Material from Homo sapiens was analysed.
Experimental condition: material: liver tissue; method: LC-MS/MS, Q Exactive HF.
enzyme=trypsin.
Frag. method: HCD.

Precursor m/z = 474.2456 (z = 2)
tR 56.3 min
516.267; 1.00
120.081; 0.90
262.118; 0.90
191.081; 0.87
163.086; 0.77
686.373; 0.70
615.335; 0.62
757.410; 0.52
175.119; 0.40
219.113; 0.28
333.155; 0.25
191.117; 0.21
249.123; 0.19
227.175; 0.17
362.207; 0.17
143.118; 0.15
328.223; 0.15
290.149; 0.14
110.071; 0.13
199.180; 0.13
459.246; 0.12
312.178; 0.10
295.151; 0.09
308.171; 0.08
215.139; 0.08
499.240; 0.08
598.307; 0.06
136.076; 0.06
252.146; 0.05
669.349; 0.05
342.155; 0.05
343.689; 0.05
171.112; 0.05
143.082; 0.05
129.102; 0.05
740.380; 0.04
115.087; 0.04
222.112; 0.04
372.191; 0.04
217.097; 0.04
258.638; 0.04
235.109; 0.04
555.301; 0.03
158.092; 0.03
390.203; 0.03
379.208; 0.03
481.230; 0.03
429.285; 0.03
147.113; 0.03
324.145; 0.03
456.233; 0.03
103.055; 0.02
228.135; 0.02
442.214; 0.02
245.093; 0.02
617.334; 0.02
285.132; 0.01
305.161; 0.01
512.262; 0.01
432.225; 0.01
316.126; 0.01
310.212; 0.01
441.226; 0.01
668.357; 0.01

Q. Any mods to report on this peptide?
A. Yes, report carbamylation on the N-terminus.

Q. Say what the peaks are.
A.
* 175.119 = y1
* 312.178 = y2
* 459.246 = y3
* 516.267 = y4
* 258.638 = y4 2+
* 615.335 = y5
* 308.171 = y5 2+
* 686.373 = y6
* 343.689 = y6 2+
* 757.410 = y7
* 379.208 = y7 2+
* 191.081 = b1
* 262.118 = b2
* 333.155 = b3
* 432.225 = b4
* 158.092 = y1-NH3
* 295.151 = y2-NH3
* 499.240 = y4-NH3
* 598.307 = y5-NH3
* 669.349 = y6-NH3
* 740.380 = y7-NH3
* 163.086 = a1
* 305.161 = a3
* 115.087 = internal-AA-CO
* 143.082 = internal-AA
* 143.118 = internal-AV-CO
* 171.112 = internal-AV
* 228.135 = internal-AVG
* 285.132 = internal-FH
* 342.155 = internal-GFH
* 441.226 = internal-VGFH
* 110.071 = imm H
* 120.081 = imm F

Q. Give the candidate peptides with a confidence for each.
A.
#1 [+43.0058]-FAAVGFHR, confident

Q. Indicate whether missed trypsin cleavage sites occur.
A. No missed sites.

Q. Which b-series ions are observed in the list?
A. b1, b2, b3 and b4.

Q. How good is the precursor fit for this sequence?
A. Calculation gives m/z 474.2459, hence an error of -0.7 ppm.

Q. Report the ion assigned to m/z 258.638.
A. The peak at m/z 258.638 belongs to y4 2+, i.e. the last 4 residues (GFHR), charge 2+.